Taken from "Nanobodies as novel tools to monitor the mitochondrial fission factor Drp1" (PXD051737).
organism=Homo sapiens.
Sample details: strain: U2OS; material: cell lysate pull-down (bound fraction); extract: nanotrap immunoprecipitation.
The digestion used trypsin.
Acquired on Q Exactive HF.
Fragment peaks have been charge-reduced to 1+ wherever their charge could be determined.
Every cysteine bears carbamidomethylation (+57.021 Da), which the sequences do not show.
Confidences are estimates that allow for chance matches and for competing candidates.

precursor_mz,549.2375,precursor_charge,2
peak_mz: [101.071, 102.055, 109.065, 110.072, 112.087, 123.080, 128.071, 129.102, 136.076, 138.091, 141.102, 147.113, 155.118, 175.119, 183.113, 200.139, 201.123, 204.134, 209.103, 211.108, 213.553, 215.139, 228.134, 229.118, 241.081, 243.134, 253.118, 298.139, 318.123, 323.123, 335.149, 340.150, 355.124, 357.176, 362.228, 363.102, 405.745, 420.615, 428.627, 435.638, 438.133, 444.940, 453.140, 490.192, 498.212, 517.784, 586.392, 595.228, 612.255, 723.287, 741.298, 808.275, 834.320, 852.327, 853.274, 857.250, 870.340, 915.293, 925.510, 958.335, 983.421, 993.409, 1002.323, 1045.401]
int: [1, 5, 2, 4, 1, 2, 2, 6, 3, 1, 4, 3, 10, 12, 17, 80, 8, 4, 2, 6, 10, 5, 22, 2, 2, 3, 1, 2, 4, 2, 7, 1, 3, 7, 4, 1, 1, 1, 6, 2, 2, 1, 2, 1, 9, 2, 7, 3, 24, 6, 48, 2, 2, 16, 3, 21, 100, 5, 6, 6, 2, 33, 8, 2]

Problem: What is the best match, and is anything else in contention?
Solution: DLQENYCR, confident

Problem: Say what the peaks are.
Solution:
y1: 175.119
y2: 335.149
y3: 498.212
y4: 612.255
y5: 741.298
b2: 229.118
b3: 357.176
y2-NH3: 318.123
y4-NH3: 595.228
y5-H2O: 723.287
y6-NH3: 852.327
b2-H2O: 211.108
b3-NH3: 340.150
a2: 201.123
Q immonium: 101.071
E immonium: 102.055
R-NH3 immonium: 112.087
Y immonium: 136.076

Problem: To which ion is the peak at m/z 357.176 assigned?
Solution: The peak at m/z 357.176 belongs to b3, i.e. the first 3 residues (DLQ), charge 1+.